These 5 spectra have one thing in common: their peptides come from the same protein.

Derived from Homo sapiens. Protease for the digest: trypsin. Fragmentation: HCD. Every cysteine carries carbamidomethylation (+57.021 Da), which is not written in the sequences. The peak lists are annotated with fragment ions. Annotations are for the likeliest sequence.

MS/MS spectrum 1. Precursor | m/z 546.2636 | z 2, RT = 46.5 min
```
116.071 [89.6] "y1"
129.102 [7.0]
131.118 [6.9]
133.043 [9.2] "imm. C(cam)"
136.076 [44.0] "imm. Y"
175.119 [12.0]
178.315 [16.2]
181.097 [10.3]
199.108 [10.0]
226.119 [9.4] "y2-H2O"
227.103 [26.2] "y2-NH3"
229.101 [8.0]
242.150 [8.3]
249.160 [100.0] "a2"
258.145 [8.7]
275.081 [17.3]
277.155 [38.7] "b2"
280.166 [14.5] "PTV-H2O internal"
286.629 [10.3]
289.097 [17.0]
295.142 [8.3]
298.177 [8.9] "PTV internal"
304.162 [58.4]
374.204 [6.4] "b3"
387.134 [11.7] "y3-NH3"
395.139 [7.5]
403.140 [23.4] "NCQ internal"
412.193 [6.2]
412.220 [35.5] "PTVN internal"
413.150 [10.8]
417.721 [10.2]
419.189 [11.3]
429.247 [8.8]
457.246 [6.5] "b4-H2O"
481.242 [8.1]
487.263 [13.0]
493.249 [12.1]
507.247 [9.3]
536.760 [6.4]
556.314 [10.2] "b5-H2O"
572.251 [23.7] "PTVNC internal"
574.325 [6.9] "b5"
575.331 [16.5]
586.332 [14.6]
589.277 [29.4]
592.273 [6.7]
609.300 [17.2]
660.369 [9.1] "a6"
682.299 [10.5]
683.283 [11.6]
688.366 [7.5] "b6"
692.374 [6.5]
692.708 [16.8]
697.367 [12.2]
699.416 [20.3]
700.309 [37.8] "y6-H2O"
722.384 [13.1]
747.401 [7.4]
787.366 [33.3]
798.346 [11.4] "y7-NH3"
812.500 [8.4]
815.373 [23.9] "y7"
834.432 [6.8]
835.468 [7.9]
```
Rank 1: IYPTVNCQP
How sure: confident, 98%

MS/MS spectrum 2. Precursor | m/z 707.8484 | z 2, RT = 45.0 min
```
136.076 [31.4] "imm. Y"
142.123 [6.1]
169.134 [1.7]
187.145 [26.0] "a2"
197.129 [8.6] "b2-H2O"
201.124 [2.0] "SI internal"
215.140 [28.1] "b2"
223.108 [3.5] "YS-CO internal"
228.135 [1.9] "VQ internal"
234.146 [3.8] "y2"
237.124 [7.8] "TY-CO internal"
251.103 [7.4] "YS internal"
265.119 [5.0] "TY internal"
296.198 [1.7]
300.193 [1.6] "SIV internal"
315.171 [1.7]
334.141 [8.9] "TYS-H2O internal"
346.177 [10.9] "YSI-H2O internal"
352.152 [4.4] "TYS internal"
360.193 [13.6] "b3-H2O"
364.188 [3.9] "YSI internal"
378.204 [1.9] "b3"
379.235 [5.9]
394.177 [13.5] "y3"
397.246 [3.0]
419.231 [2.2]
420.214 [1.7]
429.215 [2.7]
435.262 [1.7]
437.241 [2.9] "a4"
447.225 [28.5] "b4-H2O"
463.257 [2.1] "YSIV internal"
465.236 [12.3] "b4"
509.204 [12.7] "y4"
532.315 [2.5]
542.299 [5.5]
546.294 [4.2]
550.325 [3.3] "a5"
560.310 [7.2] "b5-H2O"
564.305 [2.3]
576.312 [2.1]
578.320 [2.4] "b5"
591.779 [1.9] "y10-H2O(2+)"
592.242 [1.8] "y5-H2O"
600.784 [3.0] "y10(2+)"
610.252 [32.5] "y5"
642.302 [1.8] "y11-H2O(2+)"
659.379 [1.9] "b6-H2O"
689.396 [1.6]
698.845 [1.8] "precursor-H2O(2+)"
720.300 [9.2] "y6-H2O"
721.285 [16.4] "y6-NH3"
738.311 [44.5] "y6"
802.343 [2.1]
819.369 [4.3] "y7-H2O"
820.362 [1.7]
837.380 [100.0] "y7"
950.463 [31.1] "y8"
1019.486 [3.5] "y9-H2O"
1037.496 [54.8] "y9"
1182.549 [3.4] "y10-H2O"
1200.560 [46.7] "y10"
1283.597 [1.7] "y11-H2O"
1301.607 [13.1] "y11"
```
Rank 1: ITYSIVQTN[+0.9840]CSK
How sure: confident, 99%

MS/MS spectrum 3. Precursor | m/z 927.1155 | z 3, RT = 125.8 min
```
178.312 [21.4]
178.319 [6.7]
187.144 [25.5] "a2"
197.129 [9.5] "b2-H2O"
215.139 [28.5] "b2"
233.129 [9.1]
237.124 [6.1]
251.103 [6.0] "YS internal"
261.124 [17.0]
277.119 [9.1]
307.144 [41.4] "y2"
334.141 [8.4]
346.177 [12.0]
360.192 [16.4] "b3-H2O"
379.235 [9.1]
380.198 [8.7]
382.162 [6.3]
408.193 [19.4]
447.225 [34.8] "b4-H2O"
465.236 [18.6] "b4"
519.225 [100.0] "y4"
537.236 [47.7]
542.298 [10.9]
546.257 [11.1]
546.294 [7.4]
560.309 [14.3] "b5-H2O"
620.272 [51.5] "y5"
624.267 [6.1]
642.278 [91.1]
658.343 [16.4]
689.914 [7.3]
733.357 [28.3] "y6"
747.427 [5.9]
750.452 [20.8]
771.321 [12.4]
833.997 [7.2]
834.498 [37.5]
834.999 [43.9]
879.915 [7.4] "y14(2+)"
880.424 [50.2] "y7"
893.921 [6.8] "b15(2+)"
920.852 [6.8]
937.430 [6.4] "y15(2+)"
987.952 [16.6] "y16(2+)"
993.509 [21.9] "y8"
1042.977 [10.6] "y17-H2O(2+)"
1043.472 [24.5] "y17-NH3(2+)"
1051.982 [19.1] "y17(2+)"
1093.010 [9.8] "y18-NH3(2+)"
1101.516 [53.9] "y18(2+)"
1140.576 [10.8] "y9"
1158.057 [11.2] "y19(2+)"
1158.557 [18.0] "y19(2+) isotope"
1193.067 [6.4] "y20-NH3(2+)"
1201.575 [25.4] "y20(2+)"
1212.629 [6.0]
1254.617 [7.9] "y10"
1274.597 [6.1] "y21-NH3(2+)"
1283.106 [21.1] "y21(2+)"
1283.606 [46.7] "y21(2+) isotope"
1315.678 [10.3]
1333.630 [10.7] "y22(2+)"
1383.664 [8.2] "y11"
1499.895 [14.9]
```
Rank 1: ITYSIVQTN[+0.9840]CSKENFLFLTPDCK
How sure: confident, 98%

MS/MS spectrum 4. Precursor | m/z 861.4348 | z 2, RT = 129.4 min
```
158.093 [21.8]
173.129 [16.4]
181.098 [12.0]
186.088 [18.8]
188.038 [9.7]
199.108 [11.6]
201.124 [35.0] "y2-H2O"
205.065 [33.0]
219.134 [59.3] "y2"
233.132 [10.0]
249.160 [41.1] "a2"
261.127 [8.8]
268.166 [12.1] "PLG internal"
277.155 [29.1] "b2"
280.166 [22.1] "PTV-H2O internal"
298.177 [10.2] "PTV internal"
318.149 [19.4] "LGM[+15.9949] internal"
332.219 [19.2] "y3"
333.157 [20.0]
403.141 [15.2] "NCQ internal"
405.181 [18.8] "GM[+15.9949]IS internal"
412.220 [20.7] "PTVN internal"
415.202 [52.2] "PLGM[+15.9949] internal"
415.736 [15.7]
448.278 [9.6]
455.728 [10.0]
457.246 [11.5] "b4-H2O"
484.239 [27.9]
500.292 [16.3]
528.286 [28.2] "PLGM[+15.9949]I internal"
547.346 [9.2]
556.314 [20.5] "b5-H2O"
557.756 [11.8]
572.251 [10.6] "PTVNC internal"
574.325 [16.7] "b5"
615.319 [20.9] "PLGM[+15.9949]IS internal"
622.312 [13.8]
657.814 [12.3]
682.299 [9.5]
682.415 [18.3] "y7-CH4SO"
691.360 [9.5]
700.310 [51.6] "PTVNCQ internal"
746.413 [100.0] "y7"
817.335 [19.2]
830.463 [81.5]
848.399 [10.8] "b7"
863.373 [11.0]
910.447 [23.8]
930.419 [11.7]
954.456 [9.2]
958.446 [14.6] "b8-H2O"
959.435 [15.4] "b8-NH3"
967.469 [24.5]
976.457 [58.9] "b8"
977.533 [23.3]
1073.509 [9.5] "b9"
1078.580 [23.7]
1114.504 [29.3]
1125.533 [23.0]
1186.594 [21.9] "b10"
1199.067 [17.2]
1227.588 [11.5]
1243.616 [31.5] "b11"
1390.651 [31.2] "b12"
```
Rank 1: IYPTVNCQPLGM[+15.9949]ISL
How sure: confident, 99%

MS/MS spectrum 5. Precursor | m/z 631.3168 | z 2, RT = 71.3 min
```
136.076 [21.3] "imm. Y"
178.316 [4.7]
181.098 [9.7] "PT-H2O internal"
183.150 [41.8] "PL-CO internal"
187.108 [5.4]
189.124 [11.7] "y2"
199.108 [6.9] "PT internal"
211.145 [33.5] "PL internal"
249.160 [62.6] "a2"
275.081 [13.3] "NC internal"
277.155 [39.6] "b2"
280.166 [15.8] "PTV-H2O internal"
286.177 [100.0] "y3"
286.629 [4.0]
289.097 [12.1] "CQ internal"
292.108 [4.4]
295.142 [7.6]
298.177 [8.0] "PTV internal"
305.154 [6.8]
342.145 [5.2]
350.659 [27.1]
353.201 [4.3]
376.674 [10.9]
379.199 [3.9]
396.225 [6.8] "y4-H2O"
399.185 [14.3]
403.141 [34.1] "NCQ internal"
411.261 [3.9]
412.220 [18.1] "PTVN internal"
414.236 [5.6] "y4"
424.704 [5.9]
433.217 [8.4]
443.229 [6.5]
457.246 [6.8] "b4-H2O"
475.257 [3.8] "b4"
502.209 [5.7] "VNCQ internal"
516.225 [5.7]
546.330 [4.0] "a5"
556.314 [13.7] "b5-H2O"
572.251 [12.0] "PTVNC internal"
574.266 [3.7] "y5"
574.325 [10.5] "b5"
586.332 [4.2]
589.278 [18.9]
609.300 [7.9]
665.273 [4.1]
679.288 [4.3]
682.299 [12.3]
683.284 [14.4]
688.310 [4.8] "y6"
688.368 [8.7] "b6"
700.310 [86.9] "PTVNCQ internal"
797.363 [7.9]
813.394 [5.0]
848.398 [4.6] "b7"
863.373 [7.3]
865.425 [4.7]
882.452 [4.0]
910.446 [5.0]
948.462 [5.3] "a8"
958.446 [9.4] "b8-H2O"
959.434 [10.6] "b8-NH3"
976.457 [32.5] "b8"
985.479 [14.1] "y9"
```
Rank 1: IYPTVNCQPLG
How sure: confident, 99%

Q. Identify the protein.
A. Kininogen-1 (KNG1, P01042).

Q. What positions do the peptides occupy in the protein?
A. ITYSIVQTNCSK (197-208), ITYSIVQTNCSKENFLFLTPDCK (197-219), IYPTVNCQP (364-372), IYPTVNCQPLG (364-374), IYPTVNCQPLGMISL (364-378).

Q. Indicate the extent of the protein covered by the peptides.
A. 38 of its 644 residues (6%).